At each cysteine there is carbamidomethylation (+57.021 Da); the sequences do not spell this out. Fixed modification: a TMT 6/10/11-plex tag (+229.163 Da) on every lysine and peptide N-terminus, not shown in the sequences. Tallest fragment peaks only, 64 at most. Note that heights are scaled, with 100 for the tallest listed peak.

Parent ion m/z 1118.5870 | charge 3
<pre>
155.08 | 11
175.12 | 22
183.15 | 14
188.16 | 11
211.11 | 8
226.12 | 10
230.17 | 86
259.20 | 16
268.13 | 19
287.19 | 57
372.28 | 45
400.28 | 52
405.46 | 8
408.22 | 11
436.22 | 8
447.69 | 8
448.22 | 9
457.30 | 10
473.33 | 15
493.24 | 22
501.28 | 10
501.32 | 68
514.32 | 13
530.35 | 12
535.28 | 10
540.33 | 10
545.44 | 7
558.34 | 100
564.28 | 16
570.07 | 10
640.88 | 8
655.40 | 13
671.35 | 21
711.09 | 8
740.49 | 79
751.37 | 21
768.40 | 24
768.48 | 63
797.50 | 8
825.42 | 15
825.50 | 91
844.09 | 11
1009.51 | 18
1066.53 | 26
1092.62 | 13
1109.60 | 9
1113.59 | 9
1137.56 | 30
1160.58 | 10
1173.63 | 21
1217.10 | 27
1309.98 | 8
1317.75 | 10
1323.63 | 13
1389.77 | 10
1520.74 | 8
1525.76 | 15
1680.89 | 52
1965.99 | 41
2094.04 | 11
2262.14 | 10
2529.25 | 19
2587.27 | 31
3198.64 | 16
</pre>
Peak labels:
- 175.12: y1 +R
- 501.28: y5
- 671.35: y7 +P(ox)G
- 768.40: y8 +P
- 825.42: y9 +G
- 1009.51: y11 +PS
- 1066.53: y12 +G
- 1137.56: y13 +A
- 1323.63: y15 +GE
- 1680.89: y16 +K
- 1965.99: y19 +P(ox)GD
- 2094.04: y21 +GA
- 2262.14: y23 +PA
- 2529.25: y26 +PP(ox)G
- 287.19: b1 +G
- 400.28: b2 +L
- 501.32: b3 +T
- 558.34: b4 +G
- 655.40: b5 +P
- 768.48: b6 +I
- 825.50: b7 +G
- 1092.62: b10 +PP(ox)G
- 751.37: y8-17
- 448.22: y10-17^2
- 1525.76: y32-17^2
- 540.33: b4-18
- 259.20: a1
- 372.28: a2
- 473.33: a3
- 530.35: a4
- 740.49: a6
- 797.50: a7
- 155.08: int GP
- 211.11: int PP(ox)
- 226.12: int GPA
- 268.13: int GPP(ox)
- 436.22: int PP(ox)GPA
- 493.24: int PP(ox)GPAG
- 535.28: int PIGPP(ox)G
- 230.17: intact tag
Suggested sequence: GLTGPIGPP(ox)GPAGAP(ox)GDKGEAGPSGPP(ox)GPTGAR - leaning, 70%
Precursor neutral mass: 3352.739 Da

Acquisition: Material from Mus musculus was analysed. The sample: strain: C57BL/6J; genotype: wild type. Digestion enzyme: trypsin. The mass spectrometer was Orbitrap Fusion Lumos.